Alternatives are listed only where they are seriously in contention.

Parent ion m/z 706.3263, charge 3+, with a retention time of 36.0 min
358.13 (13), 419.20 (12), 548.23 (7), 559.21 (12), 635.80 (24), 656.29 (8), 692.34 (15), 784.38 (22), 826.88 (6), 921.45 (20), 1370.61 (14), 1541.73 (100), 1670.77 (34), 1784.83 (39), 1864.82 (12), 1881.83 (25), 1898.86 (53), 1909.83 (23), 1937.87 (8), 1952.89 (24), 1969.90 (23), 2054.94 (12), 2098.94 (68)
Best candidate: FANNEGTLYWHSHDGLQK
ID confidence: 0.99
Mods: none
Monoisotopic mass: 2115.9763 Da
Share of listed intensity explained: 73%
Bonds covered: 9 of 17
Protein: Laccase BP76 (A0A0S3AND7)
Location: 172-189
Cleavage: one end was not made by the enzyme
Residues whose order the peaks leave open: G6-T7, Y9-W10, S12-K18
Explained peaks: 784.38 [y7] | 921.45 [y8 +H] | 635.80 [y10²⁺ +YW] | 692.34 [y11²⁺ +L] | 1541.73 [y13 +GT] | 1670.77 [y14 +E] | 1784.83 [y15 +N] | 1898.86 [y16 +N] | 1969.90 [y17 +A] | 826.88 [y14-H2O²⁺] | 1881.83 [y16-NH3] | 1952.89 [y17-NH3] | 559.21 [b5-NH3] | 358.13 [internal NNE] | 548.23 [internal WHSH]

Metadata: Sample: Neocapritermes taracua. Experimental condition: material: purified blue laccase BP76 protein; extract: LysC and trypsin digest. Digestion protease: trypsin. The experiment used timsTOF SCP as its mass spectrometer.